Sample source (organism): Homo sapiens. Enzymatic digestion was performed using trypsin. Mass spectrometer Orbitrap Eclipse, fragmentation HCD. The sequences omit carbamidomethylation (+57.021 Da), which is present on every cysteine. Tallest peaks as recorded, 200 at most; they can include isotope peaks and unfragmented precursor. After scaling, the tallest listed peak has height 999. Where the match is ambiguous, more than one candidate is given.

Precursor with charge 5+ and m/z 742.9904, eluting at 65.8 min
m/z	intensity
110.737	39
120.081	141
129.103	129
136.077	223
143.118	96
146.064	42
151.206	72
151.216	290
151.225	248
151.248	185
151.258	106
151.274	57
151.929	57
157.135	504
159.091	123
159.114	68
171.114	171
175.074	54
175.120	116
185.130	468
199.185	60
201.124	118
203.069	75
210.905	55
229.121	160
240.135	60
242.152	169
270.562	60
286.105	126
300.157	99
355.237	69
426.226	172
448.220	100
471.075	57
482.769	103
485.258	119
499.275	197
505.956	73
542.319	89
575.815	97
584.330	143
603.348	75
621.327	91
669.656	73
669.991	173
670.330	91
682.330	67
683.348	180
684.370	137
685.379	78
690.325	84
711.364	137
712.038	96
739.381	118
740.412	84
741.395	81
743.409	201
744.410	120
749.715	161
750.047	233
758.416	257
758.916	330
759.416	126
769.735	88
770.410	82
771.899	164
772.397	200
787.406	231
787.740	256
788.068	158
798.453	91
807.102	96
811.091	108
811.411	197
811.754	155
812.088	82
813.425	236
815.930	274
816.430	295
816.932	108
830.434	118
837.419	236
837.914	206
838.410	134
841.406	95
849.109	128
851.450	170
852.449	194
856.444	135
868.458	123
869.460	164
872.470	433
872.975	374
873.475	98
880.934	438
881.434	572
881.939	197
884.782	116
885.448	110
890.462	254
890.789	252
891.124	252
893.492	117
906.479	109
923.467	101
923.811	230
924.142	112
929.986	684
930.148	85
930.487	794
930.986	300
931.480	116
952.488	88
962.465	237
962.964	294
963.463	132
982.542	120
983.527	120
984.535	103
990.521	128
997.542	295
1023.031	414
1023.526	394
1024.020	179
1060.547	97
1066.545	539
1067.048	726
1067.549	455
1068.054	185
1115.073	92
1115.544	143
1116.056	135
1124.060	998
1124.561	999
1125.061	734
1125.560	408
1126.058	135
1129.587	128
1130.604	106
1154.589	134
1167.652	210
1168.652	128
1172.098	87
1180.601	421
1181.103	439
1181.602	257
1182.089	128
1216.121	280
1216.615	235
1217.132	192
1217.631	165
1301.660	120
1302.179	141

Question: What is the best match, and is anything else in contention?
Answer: LALEKANQELGLALDSWDLDFYTKRFQELQR
ID confidence: confident
Alternative assignments: nothing close

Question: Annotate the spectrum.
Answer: 1124.561 = y17++ M+1; 1124.060 = y17++; 930.487 = y14++ M+1; 1125.061 = y17++ M+2; 1067.048 = y16++ M+1; 929.986 = y14++; 1066.545 = y16++; 157.135 = a2; 185.130 = b2; 1067.549 = y16++ M+2; 1181.103 = y18++ M+1; 872.470 = y13++; 1180.601 = y18++; 1023.031 = y15++; 1125.560 = y17++ M+3; 1023.526 = y15++ M+1; 872.975 = y13++ M+1; 758.916 = y11++ M+1; 930.986 = y14++ M+2; 997.542 = b9; 816.430 = y12++ M+1; 1216.121 = y19++; 815.930 = y12++; 1181.602 = y18++ M+2; 758.416 = y11++; 787.740 = y18+++ M+1; 1216.615 = y19++ M+1; 750.047 = y17+++ M+1; 787.406 = y18+++; 136.077 = imm(Y); 1167.652 = b11; 499.275 = b9++; 1068.054 = y16++ M+3; 1024.020 = y15++ M+2; 171.114 = int. LG; 242.152 = int. LQ; 749.715 = y17+++; 229.121 = int. LD; 788.068 = y18+++ M+2; 584.330 = b11++; 1115.544 = y17-NH3++; 120.081 = imm(F); 711.364 = y16+++; 1168.652 = b11 M+1; 759.416 = y11++ M+2; 159.091 = imm(W); 201.124 = int. LD-CO; 175.120 = y1; 931.480 = y14++ M+3; 816.932 = y12++ M+2; 300.157 = int. ELG; 873.475 = y13++ M+2; 575.815 = b11-NH3++; 143.118 = int. LG-CO; 603.348 = y9++; 203.069 = int. DS; 355.237 = int. LGLA; 175.074 = int. DS-CO

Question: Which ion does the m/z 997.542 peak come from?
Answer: The peak at m/z 997.542 is assigned to b9, which represents the first 9 residues (LALEKANQE), charge 1+.

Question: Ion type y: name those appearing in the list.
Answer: y1, y9, y11, y12, y13, y14, y15, y16, y17, y18 and y19.